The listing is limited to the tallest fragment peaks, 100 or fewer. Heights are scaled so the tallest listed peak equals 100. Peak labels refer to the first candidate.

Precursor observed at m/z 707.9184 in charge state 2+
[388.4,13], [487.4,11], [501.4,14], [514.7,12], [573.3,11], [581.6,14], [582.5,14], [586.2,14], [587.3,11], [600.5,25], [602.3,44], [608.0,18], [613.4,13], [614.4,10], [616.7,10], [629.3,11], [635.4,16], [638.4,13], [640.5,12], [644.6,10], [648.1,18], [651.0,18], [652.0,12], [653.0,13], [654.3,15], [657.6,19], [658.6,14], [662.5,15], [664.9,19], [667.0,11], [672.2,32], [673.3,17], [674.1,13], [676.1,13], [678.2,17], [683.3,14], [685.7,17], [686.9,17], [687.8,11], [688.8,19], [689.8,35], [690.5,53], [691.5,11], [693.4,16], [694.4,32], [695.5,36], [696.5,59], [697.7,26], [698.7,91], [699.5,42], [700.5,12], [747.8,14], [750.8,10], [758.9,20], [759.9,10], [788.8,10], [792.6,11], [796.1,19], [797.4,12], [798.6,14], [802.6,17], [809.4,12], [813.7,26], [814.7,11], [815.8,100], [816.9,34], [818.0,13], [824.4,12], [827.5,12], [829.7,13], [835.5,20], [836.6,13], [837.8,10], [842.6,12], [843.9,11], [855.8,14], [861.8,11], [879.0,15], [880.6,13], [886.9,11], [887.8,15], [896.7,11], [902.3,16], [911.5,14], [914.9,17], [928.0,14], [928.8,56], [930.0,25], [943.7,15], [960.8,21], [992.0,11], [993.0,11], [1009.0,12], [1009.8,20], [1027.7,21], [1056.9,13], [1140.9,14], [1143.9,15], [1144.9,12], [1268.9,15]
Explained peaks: 388.4 is y3 +LQK, 501.4 is y4 +I, 602.3 is y5 +T, 758.9 is y7 +GV, 815.8 is y8 +G, 928.8 is y9 +L, 1056.9 is y10 +Q, 1143.9 is y11 +S, 487.4 is b5, 600.5 is b6 +L, 657.6 is b7 +G, 813.7 is b9 +GV, 914.9 is b10 +T, 1027.7 is b11 +I, 1140.9 is b12 +L, 1268.9 is b13 +Q, 582.5 is b6-H2O, 640.5 is b7-NH3, 696.5 is b8-H2O, 896.7 is b10-H2O, 1009.8 is b11-H2O, 698.7 is parent-H2O(2+), 697.7 is b8-H2O iso1, 759.9 is y7 iso1, 814.7 is b9 iso1, 816.9 is y8 iso1, 930.0 is y9 iso1, 1144.9 is y11 iso1
Call: SLASQLGGVTILQK
Probability correct: 0.99
Mods: none
Molecular formula: C62H111N17O20
Monoisotopic mass: 1413.8191 Da
Error: +2.2 ppm
Bonds covered: 10 of 13
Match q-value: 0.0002
Stretches of unproven order: S1-A3, G8-V9

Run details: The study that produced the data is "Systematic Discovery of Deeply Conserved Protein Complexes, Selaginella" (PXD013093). The sample was prepared from Selaginella moellendorffii. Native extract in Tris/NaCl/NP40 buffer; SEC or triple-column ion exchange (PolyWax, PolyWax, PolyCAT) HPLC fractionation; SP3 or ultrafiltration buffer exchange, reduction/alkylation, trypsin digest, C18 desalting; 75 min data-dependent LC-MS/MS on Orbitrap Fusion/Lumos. The protein sample was treated with trypsin for digestion. Measurements were performed with Orbitrap Fusion Lumos as the instrument. Fragment tolerance: 0.5 m/z.